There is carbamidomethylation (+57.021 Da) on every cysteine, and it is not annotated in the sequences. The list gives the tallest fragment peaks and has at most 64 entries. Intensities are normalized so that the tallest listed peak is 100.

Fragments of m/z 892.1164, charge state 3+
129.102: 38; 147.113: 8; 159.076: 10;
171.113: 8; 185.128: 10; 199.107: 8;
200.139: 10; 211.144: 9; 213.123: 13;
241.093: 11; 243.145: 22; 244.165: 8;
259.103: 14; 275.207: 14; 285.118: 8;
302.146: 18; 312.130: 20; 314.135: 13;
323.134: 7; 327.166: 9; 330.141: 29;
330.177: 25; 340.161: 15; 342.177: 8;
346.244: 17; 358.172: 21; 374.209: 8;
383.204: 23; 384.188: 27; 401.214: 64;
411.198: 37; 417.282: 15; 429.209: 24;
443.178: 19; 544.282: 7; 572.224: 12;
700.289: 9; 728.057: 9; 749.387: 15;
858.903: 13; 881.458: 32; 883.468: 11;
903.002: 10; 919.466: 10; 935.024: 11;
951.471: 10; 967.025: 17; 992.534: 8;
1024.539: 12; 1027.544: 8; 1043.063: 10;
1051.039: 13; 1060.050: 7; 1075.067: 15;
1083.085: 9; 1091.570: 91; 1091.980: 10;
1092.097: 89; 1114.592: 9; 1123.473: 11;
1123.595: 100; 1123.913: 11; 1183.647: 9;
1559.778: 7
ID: ASGGGVPTDEEQATGLEREIM[Oxidation]LAAKK
Est. probability: 90%
PTMs: oxidation on M21
Calculated mass: 2673.3280 Da
Error: -0.2 ppm
Organism: Homo sapiens
Measured neutral mass: 2673.327 Da
Fragment assignments: 401.214 (a6); 129.102 (y1-H2O); 411.198 (b6-H2O); 330.141 (b5); 429.209 (b6); 312.130 (b5-H2O); 302.146 (a5); 346.244 (y3); 417.282 (y4); 275.207 (y2); 159.076 (b2); 147.113 (y1)

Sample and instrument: The sample material stems from Homo sapiens. Recorded for this sample: clinical group: histologically normal; time: fetal; material: gut; extract: basic reversed-phase peptide fractionation; method: basic reversed-phase fractionation, LTQ Orbitrap Elite; fraction: 03. Dissociation method: HCD.